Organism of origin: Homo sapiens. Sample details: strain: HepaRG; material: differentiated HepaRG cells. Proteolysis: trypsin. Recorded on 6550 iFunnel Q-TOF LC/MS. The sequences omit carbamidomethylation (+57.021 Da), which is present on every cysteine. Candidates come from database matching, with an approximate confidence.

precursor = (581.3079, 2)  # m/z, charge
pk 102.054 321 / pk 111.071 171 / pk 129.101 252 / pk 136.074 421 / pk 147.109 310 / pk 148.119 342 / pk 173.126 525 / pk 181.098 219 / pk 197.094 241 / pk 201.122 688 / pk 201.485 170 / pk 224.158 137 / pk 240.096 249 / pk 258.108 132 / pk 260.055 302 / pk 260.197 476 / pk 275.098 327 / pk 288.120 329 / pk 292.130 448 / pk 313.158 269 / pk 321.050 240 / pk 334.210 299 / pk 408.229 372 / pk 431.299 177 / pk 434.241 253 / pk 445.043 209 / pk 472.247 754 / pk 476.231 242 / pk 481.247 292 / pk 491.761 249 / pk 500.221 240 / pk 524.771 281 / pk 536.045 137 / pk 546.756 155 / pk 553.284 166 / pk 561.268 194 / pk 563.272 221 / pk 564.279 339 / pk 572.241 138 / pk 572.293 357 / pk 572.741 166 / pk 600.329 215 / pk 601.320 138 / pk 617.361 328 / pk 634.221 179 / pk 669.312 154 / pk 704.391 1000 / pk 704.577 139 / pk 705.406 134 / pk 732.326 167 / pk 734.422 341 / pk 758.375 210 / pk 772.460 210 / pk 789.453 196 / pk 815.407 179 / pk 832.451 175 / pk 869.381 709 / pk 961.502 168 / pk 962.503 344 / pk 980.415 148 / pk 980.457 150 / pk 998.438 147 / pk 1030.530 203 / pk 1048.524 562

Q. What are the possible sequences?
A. ISEQSDAK(+43.01)LK, strong, 90%

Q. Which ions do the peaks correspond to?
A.
260.20,y2 +LK
431.30,y3 +K(+43.01)
617.36,y5 +DA
704.39,y6 +S
832.45,y7 +Q
961.50,y8 +E
481.25,y8^2
1048.52,y9 +S
524.77,y9^2
201.12,b2 +IS
129.10,y1-H2O
600.33,y5-NH3
472.25,y8-H2O^2
1030.53,y9-H2O
173.13,a2
572.29,precursor-H2O^2
102.05,imm(E)

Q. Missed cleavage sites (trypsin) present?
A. None were missed.

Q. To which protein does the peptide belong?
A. ATP synthase F(1) complex subunit alpha, mitochondrial (ATP5F1A, P25705), residues 532 to 541.

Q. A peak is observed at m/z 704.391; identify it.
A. m/z 704.391 is y6: the last 6 residues (SDAKLK), charge 1+.